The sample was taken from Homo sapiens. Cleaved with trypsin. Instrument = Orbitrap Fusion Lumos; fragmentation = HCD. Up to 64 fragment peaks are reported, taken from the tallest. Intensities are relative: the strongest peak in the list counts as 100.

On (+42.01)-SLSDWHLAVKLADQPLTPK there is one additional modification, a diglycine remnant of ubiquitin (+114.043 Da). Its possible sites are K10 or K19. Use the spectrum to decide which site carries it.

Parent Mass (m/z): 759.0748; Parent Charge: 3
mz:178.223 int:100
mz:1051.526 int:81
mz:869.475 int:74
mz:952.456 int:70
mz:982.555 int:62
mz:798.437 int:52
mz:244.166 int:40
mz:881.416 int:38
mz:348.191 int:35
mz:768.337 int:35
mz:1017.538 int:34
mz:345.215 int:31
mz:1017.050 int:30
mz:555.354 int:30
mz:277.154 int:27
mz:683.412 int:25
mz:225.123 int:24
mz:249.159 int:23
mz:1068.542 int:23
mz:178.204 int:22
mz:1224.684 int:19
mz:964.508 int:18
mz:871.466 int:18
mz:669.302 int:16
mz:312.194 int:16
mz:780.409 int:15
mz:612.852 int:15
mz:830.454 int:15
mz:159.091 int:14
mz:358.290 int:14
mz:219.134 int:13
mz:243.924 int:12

The evidence from y7 at 798.437, y8 at 869.475 and y9 at 982.555 fits K10 and not K19. So it is K10: (+42.01)-SLSDWHLAVK(+114.04)LADQPLTPK.

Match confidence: high, 99%
Peak labels: 1051.526 b9 | 869.475 y8 | 952.456 b8 | 982.555 y9 | 798.437 y7 | 244.166 y2 | 881.416 b7 | 768.337 b6 | 345.215 y3 | 1017.050 y17(2+) | 555.354 y5 | 683.412 y6 | 225.123 b2-H2O | 312.194 PLT internal | 612.852 y10(2+) | 159.091 imm(W)